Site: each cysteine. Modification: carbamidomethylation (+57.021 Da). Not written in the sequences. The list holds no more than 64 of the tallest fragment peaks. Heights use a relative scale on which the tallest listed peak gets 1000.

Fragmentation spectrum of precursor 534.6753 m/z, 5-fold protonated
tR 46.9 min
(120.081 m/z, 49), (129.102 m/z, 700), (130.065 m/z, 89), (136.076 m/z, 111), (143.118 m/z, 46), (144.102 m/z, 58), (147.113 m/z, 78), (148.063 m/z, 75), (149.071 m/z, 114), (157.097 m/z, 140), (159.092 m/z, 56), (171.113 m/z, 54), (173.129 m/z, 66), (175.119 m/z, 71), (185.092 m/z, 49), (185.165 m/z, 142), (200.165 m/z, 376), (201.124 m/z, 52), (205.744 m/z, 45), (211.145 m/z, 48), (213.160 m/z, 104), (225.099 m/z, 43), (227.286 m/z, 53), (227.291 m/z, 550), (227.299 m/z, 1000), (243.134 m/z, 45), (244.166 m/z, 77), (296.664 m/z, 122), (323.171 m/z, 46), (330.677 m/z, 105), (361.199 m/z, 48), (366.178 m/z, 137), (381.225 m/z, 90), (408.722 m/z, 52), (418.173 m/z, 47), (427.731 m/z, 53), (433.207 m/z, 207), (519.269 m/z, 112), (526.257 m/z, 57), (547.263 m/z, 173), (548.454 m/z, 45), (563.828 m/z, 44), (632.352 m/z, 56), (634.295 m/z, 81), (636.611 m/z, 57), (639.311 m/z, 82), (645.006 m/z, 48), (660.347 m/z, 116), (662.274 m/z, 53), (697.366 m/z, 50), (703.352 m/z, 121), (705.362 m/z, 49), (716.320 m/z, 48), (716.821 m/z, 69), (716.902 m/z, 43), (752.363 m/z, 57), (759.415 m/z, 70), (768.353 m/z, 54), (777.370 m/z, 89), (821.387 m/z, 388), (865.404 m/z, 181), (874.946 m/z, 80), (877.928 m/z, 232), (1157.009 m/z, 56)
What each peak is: y1 (147.113), y3 (381.225), y5 (639.311), y6 (768.353), y7 (865.404), y7++ (433.207), y11++ (716.320), y13++ (821.387), y14++ (877.928), b2 (157.097), b7 (703.352), b8++ (408.722), a2 (129.102), internal PPQ (323.171), internal PIHNWE (777.370), immonium W (159.092), y11++ 13C (716.821)
Sequence: GVSHPPQIVLPIHNWEPEEEPHK
Estimated probability: 0.99
Other candidates: none
Theoretical neutral mass: 2668.3398 Da | Bonds covered: 11 of 22 | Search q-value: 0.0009 | Organism: Homo sapiens

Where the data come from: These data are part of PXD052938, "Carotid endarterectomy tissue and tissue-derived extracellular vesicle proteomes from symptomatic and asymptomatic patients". The sample derives from Homo sapiens. Cleaved with trypsin. Tandem mass spectra were obtained on Orbitrap Exploris 480 by means of HCD fragmentation.